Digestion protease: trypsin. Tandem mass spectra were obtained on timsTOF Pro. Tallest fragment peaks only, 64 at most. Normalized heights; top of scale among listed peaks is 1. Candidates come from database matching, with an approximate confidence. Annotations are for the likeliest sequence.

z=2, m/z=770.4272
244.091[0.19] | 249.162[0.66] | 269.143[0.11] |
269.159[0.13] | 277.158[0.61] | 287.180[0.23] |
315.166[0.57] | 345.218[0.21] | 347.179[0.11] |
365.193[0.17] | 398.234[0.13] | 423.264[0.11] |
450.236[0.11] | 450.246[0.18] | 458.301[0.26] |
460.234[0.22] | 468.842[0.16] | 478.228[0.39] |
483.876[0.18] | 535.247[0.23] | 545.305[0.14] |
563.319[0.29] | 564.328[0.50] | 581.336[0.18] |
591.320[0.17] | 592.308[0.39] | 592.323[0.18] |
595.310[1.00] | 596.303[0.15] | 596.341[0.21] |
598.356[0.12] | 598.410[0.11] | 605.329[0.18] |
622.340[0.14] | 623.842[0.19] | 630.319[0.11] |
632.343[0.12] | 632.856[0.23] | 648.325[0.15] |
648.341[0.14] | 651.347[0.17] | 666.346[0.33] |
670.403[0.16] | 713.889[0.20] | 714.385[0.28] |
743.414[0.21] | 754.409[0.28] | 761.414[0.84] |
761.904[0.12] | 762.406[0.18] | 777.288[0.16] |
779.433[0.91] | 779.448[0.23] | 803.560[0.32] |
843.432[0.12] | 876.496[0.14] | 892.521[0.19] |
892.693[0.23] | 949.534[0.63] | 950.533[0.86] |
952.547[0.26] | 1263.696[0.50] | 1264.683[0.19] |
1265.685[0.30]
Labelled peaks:
  249.162 a2
  277.158 b2
  315.166 SGGL internal
  423.264 y3
  450.236 a5
  478.228 b5
  563.319 a6
  591.320 b6
  595.310 y5
  623.842 y13-NH3^2
  630.319 b7-H2O
  632.343 y13^2
  648.341 b7
  666.346 y6
  713.889 y14^2
  714.385 y14^2 iso1
  743.414 b8-H2O
  761.414 b8
  761.904 p-NH3^2
  762.406 y7-NH3
  779.433 y7
  892.521 y8
  949.534 y9
  1263.696 y13
Proposed sequence: IYSGGLGILAGDYLK
Reliability: confident, 99%
Lower-ranked matches: none found
Theoretical neutral mass: 1538.8344 Da
Precursor error: +3.5 ppm
Observed mass: 1538.840 Da